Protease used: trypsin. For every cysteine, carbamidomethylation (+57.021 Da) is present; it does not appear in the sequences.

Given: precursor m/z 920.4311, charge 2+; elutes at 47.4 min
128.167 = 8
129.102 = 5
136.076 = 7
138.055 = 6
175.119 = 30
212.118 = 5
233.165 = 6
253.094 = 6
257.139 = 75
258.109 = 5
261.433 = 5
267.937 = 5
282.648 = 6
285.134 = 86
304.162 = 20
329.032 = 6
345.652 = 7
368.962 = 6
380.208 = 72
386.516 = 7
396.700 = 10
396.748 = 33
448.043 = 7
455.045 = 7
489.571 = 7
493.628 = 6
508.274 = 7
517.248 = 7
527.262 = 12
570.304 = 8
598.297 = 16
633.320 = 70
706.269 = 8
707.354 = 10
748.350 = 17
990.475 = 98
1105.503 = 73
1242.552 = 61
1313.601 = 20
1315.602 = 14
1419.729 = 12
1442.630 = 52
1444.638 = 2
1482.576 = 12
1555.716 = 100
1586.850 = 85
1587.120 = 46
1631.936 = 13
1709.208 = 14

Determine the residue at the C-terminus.
Arginine, i.e. R.

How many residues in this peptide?
It contains 15 residues.

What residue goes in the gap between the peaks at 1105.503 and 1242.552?
A difference of 137.049 is observed; it matches histidine (H), residue mass 137.059.

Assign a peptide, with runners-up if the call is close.
HFLEAHDLEDISEER
Conf.: confident, 99%
Could also be: none

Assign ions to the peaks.
175.12  y1
253.09  int HD
257.14  a2
285.13  b2
304.16  y2
380.21  b3-18
527.26  b4
570.30  a5
598.30  b5
633.32  y5
748.35  y6
990.48  y8
1105.50  y9
1242.55  y10
1313.60  y11
1442.63  y12
1555.72  y13

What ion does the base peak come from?
The peak at m/z 1555.716 is assigned to y13, which represents the last 13 residues (LEAHDLEDISEER), charge 1+.

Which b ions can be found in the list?
b2, b4 and b5.

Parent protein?
Putative actin-depolymerizing factor (G4VGX1), residues 115 to 129.

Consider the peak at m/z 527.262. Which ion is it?
What appears at m/z 527.262 is b4, namely the first 4 residues (HFLE), charge 1+.